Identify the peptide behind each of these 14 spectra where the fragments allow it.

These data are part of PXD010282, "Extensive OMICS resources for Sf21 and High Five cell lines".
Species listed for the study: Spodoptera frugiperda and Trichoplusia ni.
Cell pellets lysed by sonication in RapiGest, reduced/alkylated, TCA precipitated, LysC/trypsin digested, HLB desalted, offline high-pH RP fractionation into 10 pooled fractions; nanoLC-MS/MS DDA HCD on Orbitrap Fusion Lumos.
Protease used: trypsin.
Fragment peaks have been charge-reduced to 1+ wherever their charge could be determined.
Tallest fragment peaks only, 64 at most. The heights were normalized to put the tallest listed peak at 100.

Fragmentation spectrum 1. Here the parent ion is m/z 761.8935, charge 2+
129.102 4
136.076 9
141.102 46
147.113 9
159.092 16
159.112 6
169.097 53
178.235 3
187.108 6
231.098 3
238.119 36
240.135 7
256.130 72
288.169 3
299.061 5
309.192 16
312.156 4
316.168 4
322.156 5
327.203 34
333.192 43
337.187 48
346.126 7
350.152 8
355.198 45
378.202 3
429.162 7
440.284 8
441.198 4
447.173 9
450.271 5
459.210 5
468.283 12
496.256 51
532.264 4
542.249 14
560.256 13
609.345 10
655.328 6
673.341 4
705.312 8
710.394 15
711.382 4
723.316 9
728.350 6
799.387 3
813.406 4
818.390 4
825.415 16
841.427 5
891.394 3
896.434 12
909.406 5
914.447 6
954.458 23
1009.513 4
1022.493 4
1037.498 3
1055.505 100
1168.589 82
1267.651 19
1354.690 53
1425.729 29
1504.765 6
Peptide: PASVITEDTIYWK
Match confidence: 99%
Also possible: none
Residues the ladder does not order: none
Assignments: 129.102 y1-H2O, 136.076 imm Y, 141.102 a2, 147.113 y1, 159.092 imm W, 159.112 int SV-CO, 169.097 b2, 187.108 int SV, 231.098 int TE, 238.119 b3-H2O, 256.130 b3, 316.168 y2-NH3, 322.156 int YW-CO, 327.203 a4, 333.192 y2, 337.187 b4-H2O, 346.126 int TED, 350.152 int YW, 355.198 b4, 378.202 int TIY, 440.284 a5, 447.173 int TEDT, 450.271 b5-H2O, 459.210 int ITED, 468.283 b5, 496.256 y3, 609.345 y4, 710.394 y5, 813.406 b8, 825.415 y6, 896.434 b9-H2O, 914.447 b9, 954.458 y7, 1009.513 b10-H2O, 1037.498 y8-H2O, 1055.505 y8, 1168.589 y9, 1267.651 y10, 1354.690 y11, 1425.729 y12

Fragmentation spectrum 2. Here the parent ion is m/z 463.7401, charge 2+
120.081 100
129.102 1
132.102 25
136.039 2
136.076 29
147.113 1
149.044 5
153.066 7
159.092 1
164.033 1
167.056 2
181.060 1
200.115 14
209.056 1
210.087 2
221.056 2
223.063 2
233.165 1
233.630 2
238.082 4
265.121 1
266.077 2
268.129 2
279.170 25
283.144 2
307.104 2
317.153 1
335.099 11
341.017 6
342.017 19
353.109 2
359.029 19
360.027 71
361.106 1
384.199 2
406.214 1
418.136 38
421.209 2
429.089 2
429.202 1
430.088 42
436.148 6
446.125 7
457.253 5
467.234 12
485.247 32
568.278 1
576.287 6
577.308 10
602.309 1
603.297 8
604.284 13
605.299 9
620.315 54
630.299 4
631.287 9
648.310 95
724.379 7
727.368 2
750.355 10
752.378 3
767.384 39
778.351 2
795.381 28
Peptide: [Carbamyl]-RPSTYFL
Match confidence: 85%
Also possible: none
Residues the ladder does not order: P2-S3
Assignments: 120.081 imm F, 132.102 y1, 136.076 imm Y, 200.115 b1, 265.121 int TY, 279.170 y2, 384.199 b3, 457.253 a4, 467.234 b4-H2O, 485.247 b4, 620.315 a5, 630.299 b5-H2O, 631.287 b5-NH3, 648.310 b5, 727.368 y6, 767.384 a6, 778.351 b6-NH3, 795.381 b6

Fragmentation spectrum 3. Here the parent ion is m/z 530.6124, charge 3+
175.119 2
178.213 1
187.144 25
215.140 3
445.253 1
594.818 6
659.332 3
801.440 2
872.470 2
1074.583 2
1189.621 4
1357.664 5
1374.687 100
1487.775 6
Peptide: TLGENNAAYNRPLR as its M+1 isotope
Match confidence: 99%
Also possible: none
Residues the ladder does not order: N6-A7, A8-L13
Assignments: 175.119 y1, 187.144 a2, 215.140 b2, 445.253 y7++, 594.818 y10++, 659.332 y11++, 801.440 y6-NH3, 872.470 y7-NH3, 1074.583 y9, 1357.664 y12-NH3, 1374.687 y12, 1487.775 y13

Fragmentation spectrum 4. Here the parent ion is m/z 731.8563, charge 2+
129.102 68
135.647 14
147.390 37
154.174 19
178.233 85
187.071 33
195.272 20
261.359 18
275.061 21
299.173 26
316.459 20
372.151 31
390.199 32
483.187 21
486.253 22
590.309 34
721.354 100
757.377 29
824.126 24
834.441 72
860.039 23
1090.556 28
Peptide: GENAQQIMSLNEK as its M+1 isotope
Match confidence: 99%
Also possible: none
Residues the ladder does not order: G1-E2, N3-A4, S9-L10, N11-K13
Assignments: 129.102 y1-H2O, 187.071 b2, 372.151 b4, 390.199 y3, 483.187 b5-NH3, 486.253 y4-NH3, 590.309 y5, 721.354 y6, 834.441 y7, 1090.556 y9

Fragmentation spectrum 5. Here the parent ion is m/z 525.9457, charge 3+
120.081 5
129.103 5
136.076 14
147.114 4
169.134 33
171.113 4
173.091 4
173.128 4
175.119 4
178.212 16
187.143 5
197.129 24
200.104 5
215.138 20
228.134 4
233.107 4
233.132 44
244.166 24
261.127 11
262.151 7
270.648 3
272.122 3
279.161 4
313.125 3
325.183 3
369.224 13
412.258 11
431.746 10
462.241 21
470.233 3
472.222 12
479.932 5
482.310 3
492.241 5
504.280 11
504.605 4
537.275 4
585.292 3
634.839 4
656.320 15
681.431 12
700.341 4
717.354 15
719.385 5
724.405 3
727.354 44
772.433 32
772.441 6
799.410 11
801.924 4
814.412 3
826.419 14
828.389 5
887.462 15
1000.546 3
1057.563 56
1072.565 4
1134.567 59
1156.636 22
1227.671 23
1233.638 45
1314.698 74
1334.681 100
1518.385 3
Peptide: M[Oxidation]LSAVGLDSRPSTPK as its M+1 isotope
Match confidence: 99%
Also possible: none
Residues the ladder does not order: M1-L2, S9-T13
Assignments: 129.103 y1-H2O, 147.114 y1, 197.129 b2-CH4SO, 228.134 int AVG, 233.132 a2, 244.166 y2, 261.127 b2, 504.280 parent-CH4SO+++, 772.433 y7, 887.462 y8, 1000.546 y9, 1057.563 y10, 1156.636 y11, 1227.671 y12, 1314.698 y13

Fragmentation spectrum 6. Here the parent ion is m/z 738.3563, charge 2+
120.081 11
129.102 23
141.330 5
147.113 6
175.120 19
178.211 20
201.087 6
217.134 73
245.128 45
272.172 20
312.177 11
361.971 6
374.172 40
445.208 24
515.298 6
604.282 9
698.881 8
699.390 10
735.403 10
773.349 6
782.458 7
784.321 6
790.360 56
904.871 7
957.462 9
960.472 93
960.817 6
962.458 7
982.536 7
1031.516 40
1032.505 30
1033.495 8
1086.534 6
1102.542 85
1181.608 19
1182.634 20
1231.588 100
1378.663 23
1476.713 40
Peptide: PFEAAGIWYEHR
Match confidence: 99%
Also possible: none
Residues the ladder does not order: G6-I7, Y9-E10
Assignments: 120.081 imm F, 175.120 y1, 201.087 int EA, 217.134 a2, 245.128 b2, 312.177 y2, 374.172 b3, 445.208 b4, 604.282 y4, 773.349 y5-NH3, 790.360 y5, 960.472 y7, 1031.516 y8, 1102.542 y9, 1231.588 y10, 1378.663 y11

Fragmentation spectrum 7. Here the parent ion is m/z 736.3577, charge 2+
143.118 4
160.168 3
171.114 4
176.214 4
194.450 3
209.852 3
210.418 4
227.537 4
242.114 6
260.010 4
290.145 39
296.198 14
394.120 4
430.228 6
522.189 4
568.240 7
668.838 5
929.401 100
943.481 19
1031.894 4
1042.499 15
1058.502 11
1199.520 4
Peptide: AVSTAIPTYYN[Deamidated]DR
Match confidence: 80%
Also possible: none
Assignments: 143.118 a2, 171.114 b2, 290.145 y2, 430.228 b5, 568.240 y4, 929.401 y7, 1042.499 y8

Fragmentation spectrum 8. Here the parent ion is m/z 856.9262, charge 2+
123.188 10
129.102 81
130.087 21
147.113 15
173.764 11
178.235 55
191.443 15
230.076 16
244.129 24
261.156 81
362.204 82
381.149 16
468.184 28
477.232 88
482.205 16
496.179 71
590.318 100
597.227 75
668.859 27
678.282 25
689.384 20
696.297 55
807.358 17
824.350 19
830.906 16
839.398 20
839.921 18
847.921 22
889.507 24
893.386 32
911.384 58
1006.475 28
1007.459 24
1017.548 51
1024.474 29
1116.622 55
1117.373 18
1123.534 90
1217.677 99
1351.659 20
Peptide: N[Deamidated]NEHTVQSLVLDTNK
Match confidence: 75%
Also possible: NN[Deamidated]EHTVQSLVLDTNK - 20%
Assignments for the leading candidate: 129.102 y1-H2O, 130.087 y1-NH3, 147.113 y1, 230.076 b2, 244.129 y2-NH3, 261.156 y2, 362.204 y3, 381.149 int NEH, 468.184 a4, 477.232 y4, 496.179 b4, 590.318 y5, 597.227 b5, 668.859 y12-H2O++, 678.282 b6-H2O, 689.384 y6, 696.297 b6, 824.350 b7, 847.921 parent-H2O++, 889.507 y8, 893.386 b8-H2O, 911.384 b8, 1006.475 b9-H2O, 1007.459 b9-NH3, 1017.548 y9, 1024.474 b9, 1116.622 y10, 1123.534 b10, 1217.677 y11, 1351.659 b12

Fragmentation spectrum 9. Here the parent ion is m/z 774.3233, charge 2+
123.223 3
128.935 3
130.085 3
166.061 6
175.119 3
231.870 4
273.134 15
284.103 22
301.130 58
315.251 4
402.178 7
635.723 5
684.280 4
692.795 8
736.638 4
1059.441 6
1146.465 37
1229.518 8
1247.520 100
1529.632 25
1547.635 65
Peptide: YHTSASGDEAC[Carbamidomethyl]SLK, carrying a sodium ion in place of a proton (+21.982 Da) at an undetermined site
Match confidence: 40%
Also possible: none
Assignments: 130.085 y1-NH3, 273.134 a2, 301.130 b2, 402.178 b3, 635.723 b12-H2O++, 684.280 y13-NH3++, 692.795 y13++, 1059.441 y10, 1146.465 y11, 1229.518 y12-H2O, 1247.520 y12, 1547.635 parent

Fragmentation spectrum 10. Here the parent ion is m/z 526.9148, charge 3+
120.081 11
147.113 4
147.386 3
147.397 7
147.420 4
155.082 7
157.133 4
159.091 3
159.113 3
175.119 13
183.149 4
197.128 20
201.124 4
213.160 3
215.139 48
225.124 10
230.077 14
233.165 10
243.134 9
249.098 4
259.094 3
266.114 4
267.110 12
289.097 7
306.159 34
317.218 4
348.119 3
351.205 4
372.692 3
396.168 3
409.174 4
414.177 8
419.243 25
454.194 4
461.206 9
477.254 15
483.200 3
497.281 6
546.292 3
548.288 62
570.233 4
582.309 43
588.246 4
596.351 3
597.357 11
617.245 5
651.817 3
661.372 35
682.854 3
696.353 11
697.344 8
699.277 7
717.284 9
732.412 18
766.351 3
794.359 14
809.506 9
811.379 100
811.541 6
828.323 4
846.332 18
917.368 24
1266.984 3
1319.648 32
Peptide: EHFSSEEAIAC[Carbamidomethyl]GIK as its M+1 isotope
Match confidence: 99%
Also possible: none
Residues the ladder does not order: E1-H2, G12-I13
Assignments: 120.081 imm F, 147.113 y1, 159.113 y3++, 249.098 b2-H2O, 267.110 b2, 289.097 int AC[Carbamidomethyl]G, 317.218 y3, 396.168 b3-H2O, 414.177 b3, 477.254 y4, 483.200 b4-H2O, 548.288 y5, 570.233 b5-H2O, 588.246 b5, 661.372 y6, 699.277 b6-H2O, 717.284 b6, 732.412 y7, 828.323 b7-H2O, 846.332 b7, 917.368 b8

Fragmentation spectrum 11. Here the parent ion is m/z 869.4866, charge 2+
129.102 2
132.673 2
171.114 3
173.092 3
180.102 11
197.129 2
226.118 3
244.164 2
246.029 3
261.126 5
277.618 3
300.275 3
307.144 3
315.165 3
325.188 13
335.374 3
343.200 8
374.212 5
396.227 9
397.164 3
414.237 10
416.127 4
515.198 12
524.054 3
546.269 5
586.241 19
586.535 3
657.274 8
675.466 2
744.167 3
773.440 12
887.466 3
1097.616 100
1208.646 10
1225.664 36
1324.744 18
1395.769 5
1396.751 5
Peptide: AVATAVQPLNPLW[Dioxidation]AVR
Match confidence: 35%
Also possible: none
Assignments: 171.114 b2, 173.092 int AT, 226.118 int QP, 325.188 b4-H2O, 343.200 b4, 396.227 b5-H2O, 414.237 b5, 546.269 y4-NH3, 773.440 y6, 887.466 y7, 1097.616 y9, 1208.646 y10-NH3, 1225.664 y10, 1324.744 y11, 1395.769 y12

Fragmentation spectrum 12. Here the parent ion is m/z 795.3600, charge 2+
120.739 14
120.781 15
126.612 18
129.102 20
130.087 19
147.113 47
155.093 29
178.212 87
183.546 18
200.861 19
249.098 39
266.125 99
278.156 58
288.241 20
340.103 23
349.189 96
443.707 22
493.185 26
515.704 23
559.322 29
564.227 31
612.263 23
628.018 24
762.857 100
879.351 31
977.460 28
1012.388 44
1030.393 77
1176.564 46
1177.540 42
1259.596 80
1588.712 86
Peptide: HQM[Oxidation]AQSEDSPIAMK as its M+1 isotope
Match confidence: 99%
Also possible: none
Residues the ladder does not order: H1-Q2, A4-Q5, S6-S9
Assignments: 129.102 y1-H2O, 130.087 y1-NH3, 147.113 y1, 249.098 b2-NH3, 266.125 b2, 278.156 y2, 349.189 y3, 515.704 b9++, 559.322 y5, 564.227 b10++, 612.263 b5, 762.857 parent-CH4SO++, 977.460 y9, 1012.388 b9-H2O, 1030.393 b9, 1176.564 y11, 1259.596 y12-CH4SO, 1588.712 parent

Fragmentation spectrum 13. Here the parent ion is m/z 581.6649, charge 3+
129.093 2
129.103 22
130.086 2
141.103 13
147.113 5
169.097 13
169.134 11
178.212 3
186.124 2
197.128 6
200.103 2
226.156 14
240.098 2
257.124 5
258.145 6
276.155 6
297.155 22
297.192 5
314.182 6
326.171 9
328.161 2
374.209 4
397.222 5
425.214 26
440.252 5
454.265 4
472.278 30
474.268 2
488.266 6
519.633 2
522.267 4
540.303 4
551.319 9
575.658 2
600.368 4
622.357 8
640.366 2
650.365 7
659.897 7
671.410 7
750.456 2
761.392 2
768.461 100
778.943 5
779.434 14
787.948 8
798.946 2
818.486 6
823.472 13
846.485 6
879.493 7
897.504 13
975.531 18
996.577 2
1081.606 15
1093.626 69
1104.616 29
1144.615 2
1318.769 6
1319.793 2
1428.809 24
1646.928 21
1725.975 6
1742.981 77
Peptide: PAQQPKPVEPAKPVEK
Match confidence: 99%
Also possible: none
Residues the ladder does not order: P13-V14
Assignments: 129.103 y1-H2O, 130.086 y1-NH3, 141.103 a2, 147.113 y1, 169.097 b2, 169.134 int PV-CO, 197.128 int PV, 200.103 int AQ, 226.156 int PK, 257.124 int QQ, 258.145 y2-H2O, 276.155 y2, 297.155 b3, 297.192 int PAK, 326.171 int PVE, 328.161 int AQQ, 374.209 b7++, 397.222 a4, 425.214 b4, 440.252 y8-H2O++, 454.265 y4-H2O, 472.278 y4, 488.266 b9++, 522.267 b5, 551.319 int PKPVE, 575.658 parent-H2O+++, 600.368 y5, 622.357 int PVEPAK, 650.365 b6, 659.897 y12++, 671.410 y6, 750.456 y7-H2O, 768.461 y7, 778.943 y14-H2O++, 779.434 y14-NH3++, 787.948 y14++, 798.946 b15++, 818.486 a8, 823.472 y15++, 846.485 b8, 879.493 y8-H2O, 897.504 y8, 975.531 b9, 996.577 y9, 1093.626 y10, 1318.769 y12, 1428.809 y13-H2O, 1742.981 parent

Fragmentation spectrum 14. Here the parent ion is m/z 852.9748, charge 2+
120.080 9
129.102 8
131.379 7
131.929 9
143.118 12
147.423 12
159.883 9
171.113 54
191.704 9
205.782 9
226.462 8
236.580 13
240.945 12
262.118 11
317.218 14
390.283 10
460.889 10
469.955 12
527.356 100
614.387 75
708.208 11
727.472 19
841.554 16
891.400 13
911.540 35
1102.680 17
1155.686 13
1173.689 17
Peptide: VAASSDANFLLSPLGLK as its M+2 isotope
Match confidence: 90%
Also possible: none
Residues the ladder does not order: V1-A2, A3-L10, P13-L14, G15-K17
Assignments: 120.080 imm F, 129.102 y1-H2O, 143.118 a2, 171.113 b2, 262.118 int NF, 317.218 y3, 527.356 y5, 614.387 y6, 727.472 y7, 1155.686 y11-NH3